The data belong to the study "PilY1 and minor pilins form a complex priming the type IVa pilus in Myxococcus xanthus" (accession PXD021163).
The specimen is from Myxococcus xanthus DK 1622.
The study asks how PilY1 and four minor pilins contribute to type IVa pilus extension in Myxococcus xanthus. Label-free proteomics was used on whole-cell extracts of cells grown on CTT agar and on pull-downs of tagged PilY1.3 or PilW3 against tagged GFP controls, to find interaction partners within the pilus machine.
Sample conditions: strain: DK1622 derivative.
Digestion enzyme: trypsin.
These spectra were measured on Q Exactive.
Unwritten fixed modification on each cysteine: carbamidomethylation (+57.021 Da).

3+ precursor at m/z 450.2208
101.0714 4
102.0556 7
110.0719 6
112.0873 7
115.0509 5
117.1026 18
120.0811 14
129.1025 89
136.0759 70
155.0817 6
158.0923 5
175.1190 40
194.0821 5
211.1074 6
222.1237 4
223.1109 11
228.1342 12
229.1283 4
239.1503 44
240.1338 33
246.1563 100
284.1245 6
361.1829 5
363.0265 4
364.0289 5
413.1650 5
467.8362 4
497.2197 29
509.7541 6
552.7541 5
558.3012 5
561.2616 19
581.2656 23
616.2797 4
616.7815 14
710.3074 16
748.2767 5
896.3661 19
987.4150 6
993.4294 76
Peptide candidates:
1. VQKPGEEGYDAR	confident
Modified residues: none | Molecular formula: C57H89N17O21 | Explained intensity: 64% | Backbone bonds with an ion: 8 of 11 | Protein: Peptidase, U32 family (MXAN_5839, Q1D047) | Residues: 640-651 | Species: Myxococcus xanthus | Measured neutral mass: 1347.641 Da
Assigned peaks: 101.07 = imm(Q), 102.06 = imm(E), 112.09 = imm(R-NH3), 136.08 = imm(Y), 155.08 = PG internal, 158.09 = y_1-NH3, 175.12 = y_1, 211.11 = b_2-NH3, 228.13 = b_2, 229.13 = y_2-NH3, 246.16 = y_2, 284.12 = PGE internal, 361.18 = y_3, 413.17 = PGEE internal, 497.22 = y_9++, 552.75 = y_10-NH3++, 561.26 = y_10++, 581.27 = y_5, 616.28 = y_11-H2O++, 616.78 = y_11-NH3++, 710.31 = y_6, 896.37 = y_8, 993.43 = y_9